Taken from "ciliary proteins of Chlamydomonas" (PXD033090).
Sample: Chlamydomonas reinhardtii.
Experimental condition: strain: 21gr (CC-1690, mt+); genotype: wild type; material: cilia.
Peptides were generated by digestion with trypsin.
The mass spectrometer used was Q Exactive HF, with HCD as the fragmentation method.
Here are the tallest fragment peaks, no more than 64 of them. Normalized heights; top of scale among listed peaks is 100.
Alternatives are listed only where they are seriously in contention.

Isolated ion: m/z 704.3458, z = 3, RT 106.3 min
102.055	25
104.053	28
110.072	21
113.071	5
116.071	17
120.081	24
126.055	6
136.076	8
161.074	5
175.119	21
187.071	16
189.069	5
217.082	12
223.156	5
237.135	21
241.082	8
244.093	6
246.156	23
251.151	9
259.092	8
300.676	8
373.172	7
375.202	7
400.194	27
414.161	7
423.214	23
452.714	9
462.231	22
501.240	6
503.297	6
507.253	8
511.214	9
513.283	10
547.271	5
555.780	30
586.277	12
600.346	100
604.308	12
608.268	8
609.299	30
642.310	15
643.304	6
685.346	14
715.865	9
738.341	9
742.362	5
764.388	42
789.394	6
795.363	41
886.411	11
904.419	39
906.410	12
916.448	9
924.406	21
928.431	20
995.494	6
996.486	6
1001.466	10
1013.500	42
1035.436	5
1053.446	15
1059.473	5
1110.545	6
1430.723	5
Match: VYHLEFDPPPSNDPGLSAR
Probability: 0.99
Modifications: none; Chemical formula: C95H139N25O30; Calculated monoisotopic mass: 2110.0120 Da; Cleavages seen: 11 of 18; Order taken from the database: V1-H3, E5-F6, S11-D13, G15-S17
Ions assigned:
102.055	25 = Imm-E
104.053	28 = unknown
110.072	21 = Imm-H
113.071	5 = unknown
116.071	17 = unknown
120.081	24 = Imm-F
126.055	6 = unknown
136.076	8 = Imm-Y
161.074	5 = unknown
175.119	21 = y1
187.071	16 = unknown
189.069	5 = unknown
217.082	12 = unknown
223.156	5 = internal HL-28
237.135	21 = unknown
241.082	8 = unknown
244.093	6 = unknown
246.156	23 = y2
251.151	9 = internal HL
259.092	8 = unknown
300.676	8 = y6^2
373.172	7 = unknown
375.202	7 = unknown
400.194	27 = b3
414.161	7 = internal PSND
423.214	23 = unknown
452.714	9 = b7^2
462.231	22 = unknown
501.240	6 = b8^2
503.297	6 = y5
507.253	8 = y10^2
511.214	9 = internal PPSND
513.283	10 = b4
547.271	5 = y11-17^2
555.780	30 = y11^2
586.277	12 = unknown
600.346	100 = y6
604.308	12 = y12^2
608.268	8 = internal PPPSND
609.299	30 = unknown
642.310	15 = unknown
643.304	6 = unknown
685.346	14 = unknown
715.865	9 = unknown
738.341	9 = unknown
742.362	5 = unknown
764.388	42 = unknown
789.394	6 = b6
795.363	41 = unknown
886.411	11 = b7-18
904.419	39 = b7
906.410	12 = unknown
916.448	9 = y9
924.406	21 = unknown
928.431	20 = unknown
995.494	6 = y10-18
996.486	6 = unknown
1001.466	10 = b8
1013.500	42 = y10
1035.436	5 = unknown
1053.446	15 = unknown
1059.473	5 = unknown
1110.545	6 = y11
1430.723	5 = unknown